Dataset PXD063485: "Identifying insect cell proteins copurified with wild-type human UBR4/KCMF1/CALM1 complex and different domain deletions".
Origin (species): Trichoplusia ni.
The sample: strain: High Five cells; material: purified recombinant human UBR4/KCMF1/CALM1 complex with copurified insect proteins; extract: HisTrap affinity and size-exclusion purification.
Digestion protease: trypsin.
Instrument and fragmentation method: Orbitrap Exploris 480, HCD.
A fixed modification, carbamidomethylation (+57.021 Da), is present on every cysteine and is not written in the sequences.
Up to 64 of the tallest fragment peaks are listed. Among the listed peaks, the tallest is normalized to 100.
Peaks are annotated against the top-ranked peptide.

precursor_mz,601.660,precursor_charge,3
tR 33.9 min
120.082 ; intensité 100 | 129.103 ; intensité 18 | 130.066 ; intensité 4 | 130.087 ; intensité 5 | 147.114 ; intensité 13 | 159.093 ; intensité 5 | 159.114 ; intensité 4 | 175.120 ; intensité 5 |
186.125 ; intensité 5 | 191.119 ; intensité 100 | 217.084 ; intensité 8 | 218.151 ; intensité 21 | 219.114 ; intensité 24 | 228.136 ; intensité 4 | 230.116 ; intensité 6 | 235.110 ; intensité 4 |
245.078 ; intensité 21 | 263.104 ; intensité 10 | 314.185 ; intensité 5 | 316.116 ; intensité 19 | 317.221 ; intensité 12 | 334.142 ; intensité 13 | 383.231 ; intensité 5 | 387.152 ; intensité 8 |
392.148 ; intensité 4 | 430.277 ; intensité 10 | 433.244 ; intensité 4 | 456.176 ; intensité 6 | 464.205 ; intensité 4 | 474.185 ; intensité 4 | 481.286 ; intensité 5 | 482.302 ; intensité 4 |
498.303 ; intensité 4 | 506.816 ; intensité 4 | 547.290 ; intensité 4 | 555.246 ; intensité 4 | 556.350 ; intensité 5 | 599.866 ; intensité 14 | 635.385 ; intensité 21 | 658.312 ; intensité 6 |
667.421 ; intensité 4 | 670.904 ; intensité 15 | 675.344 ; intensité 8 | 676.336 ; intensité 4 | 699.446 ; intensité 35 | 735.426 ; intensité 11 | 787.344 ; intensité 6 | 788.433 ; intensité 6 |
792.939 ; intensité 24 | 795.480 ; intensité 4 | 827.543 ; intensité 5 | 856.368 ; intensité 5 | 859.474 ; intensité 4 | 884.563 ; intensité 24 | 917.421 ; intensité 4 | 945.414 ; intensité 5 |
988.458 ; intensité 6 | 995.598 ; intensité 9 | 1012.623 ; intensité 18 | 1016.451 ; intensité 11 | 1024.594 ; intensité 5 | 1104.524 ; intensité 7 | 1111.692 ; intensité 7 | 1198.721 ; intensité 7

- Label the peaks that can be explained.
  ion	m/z
y1	147.114
y2	218.151
y3	317.221
y3 2+	159.114
y7	699.446
y8	827.543
y9	884.563
y10	1012.623
y10 2+	506.816
y11	1111.692
y11 2+	556.350
y12	1198.721
y12 2+	599.866
y13 2+	635.385
y14 2+	670.904
y15 2+	735.426
y16 2+	792.939
b2	219.114
b3	334.142
y1-H2O	129.103
y1-NH3	130.087
y10-NH3	995.598
y10-NH3 2+	498.303
a2	191.119
int GK	186.125
int DE-CO	217.084
int VQ	228.136
int AAS	230.116
int FD-CO	235.110
int DE	245.078
int FD	263.104
int QGK	314.185
int DEA	316.116
int PTAI	383.231
int DEAA	387.152
int FDE	392.148
int PTAIV	482.302
immonium F	120.082

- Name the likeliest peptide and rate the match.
  AFDEAASVQGKPTAIVAK, 0.99

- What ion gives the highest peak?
  It is immonium F at m/z 120.082: the immonium ion of phenylalanine.